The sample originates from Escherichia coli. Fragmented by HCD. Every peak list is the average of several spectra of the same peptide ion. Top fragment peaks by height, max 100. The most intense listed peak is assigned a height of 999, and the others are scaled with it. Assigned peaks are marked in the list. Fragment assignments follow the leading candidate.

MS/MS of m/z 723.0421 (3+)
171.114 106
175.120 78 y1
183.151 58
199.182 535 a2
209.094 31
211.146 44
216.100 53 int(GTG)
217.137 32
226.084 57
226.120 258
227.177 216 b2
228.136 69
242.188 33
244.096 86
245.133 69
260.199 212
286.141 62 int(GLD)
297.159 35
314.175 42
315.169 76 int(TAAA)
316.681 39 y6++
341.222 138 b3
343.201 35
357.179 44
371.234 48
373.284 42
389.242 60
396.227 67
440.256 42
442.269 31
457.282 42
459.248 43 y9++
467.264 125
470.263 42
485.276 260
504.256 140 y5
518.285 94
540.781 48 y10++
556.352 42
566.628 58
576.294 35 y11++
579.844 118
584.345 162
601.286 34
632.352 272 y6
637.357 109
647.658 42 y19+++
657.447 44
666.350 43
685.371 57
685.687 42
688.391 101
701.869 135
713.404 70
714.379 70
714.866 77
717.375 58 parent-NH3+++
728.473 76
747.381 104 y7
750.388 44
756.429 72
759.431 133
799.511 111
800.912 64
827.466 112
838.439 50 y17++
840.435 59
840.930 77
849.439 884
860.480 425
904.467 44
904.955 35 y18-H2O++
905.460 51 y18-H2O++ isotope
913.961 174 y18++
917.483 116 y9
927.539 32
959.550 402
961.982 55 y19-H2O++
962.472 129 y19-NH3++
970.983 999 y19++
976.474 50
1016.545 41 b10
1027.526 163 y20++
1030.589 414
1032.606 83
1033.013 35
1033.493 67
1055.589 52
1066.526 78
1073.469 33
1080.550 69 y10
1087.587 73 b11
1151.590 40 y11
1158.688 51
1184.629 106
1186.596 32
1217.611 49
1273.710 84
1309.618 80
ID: IINEPTAAALAYGLDKGTGNR with a sodium ion in place of a proton (+21.982 Da); the site is not settled - 0.99
Protein match: Chaperone protein DnaK (dnaK, P0A6Y8)
Position in protein: 168-188
Protein's organism: Escherichia coli